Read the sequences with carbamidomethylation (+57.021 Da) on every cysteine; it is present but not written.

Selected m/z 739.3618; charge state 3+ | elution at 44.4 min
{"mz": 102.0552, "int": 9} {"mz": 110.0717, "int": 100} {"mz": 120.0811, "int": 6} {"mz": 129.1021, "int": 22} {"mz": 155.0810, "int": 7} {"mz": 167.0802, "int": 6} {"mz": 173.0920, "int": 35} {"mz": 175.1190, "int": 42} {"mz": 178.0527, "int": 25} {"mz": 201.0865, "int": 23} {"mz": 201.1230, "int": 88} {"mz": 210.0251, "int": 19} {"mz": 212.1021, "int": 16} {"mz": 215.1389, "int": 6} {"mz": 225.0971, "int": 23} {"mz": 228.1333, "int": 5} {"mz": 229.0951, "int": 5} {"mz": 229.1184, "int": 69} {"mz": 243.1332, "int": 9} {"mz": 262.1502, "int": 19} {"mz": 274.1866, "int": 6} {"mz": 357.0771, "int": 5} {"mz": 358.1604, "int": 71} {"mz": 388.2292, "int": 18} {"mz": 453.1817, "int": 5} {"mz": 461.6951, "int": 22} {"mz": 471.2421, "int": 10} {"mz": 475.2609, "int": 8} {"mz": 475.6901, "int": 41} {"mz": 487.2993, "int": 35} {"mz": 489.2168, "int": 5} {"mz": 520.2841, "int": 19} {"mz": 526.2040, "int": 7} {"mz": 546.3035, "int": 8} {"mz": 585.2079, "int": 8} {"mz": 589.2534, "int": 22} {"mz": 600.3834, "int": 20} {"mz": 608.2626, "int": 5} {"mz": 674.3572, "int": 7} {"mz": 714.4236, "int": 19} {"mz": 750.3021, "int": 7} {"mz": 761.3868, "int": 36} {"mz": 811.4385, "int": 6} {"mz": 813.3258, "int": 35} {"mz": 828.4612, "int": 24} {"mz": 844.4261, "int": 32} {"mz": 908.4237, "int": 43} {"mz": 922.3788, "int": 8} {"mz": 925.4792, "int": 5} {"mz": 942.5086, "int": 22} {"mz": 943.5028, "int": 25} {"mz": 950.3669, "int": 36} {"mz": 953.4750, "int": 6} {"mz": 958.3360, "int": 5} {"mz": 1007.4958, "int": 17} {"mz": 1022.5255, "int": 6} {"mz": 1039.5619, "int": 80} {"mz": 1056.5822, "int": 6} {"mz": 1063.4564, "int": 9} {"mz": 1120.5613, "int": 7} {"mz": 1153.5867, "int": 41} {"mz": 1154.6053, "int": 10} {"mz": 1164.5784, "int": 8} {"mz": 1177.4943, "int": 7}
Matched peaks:
* 175.1190 = y1
* 274.1866 = y2
* 388.2292 = y3
* 487.2993 = y4
* 600.3834 = y5
* 714.4236 = y6
* 828.4612 = y7
* 942.5086 = y8
* 1039.5619 = y9
* 520.2841 = y9^2
* 1153.5867 = y10
* 201.0865 = b2
* 585.2079 = b5
* 813.3258 = b7
* 950.3669 = b8
* 475.6901 = b8^2
* 1063.4564 = b9
* 1177.4943 = b10
* 589.2534 = b10^2
* 811.4385 = y7-NH3
* 925.4792 = y8-NH3
* 1022.5255 = y9-NH3
* 173.0920 = a2
* 922.3788 = a8
* 201.1230 = internal LD-CO
* 212.1021 = internal NP
* 225.0971 = internal SH
* 228.1333 = internal IN
* 229.1184 = internal LD
* 526.2040 = internal HCLD
* 102.0552 = immonium E
* 110.0717 = immonium H
Proposed peptides:
1. AESHCLDHINPNNNLVNVR (0.99)
Elemental formula: C91H146N32O31S; Share of listed intensity explained: 65%; Bond coverage: 14 of 18; Protein match: Zinc finger protein castor homolog 1 (CASZ1, Q86V15); Protein positions: 1199-1217; Species: Homo sapiens; Observed mass: 2215.064 Da; Order not shown by the fragments: A1-E2, S3-C5, L6-D7

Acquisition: The biological source of the sample is Homo sapiens. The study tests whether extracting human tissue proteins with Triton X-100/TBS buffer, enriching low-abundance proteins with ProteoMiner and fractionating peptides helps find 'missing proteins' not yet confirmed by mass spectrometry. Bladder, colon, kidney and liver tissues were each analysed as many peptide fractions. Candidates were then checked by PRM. Conditions of this sample: material: colon tissue; method: LC-MS/MS, Q Exactive HF. The sample was digested using trypsin. Frag. method: HCD.